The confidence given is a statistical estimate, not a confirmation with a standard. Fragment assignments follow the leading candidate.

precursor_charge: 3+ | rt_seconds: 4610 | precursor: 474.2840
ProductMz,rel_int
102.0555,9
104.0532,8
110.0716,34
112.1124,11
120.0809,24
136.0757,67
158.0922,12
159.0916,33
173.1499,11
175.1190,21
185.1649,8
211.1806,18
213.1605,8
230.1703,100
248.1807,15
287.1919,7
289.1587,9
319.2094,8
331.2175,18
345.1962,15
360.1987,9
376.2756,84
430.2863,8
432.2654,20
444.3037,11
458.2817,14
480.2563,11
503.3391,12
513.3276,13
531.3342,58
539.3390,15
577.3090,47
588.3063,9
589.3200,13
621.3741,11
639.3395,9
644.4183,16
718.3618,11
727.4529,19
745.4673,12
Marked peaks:
- 175.12: y1 +R
- 480.26: y4 +TGF
- 577.31: y5 +P
- 289.16: y5++
- 331.22: b1 +(+229.16)-T
- 432.27: b2 +T
- 531.33: b3 +V
- 644.42: b4 +I
- 745.47: b5 +T
- 158.09: y1-NH3
- 513.33: b3-H2O
- 727.45: b5-H2O
- 503.34: a3
- 120.08: immonium F
- 230.17: cleaved tag
Peptide: (+229.16)-TTVITVPTGFR
Chance of being right: 99%
Modified residues: a TMT 6/10/11-plex tag on the N-terminus; Chemical formula: C62[13C]4H110N15[15N]O18; Theoretical neutral mass: 1419.8289 Da; Error: +0.9 ppm; Explained intensity: 47%; Precursor neutral mass: 1419.830 Da; Residues whose order the peaks leave open: T8-F10

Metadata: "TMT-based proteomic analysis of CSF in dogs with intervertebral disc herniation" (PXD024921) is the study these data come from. organism=Canis lupus familiaris. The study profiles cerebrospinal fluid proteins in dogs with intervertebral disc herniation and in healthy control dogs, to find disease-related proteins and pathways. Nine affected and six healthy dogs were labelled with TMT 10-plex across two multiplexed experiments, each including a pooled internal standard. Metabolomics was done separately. The sample: material: cerebrospinal fluid; multiplexed groups: intervertebral disc herniation and healthy control, with pooled internal standard. Enzyme used for proteolysis: trypsin. Instrument used: Q Exactive Plus.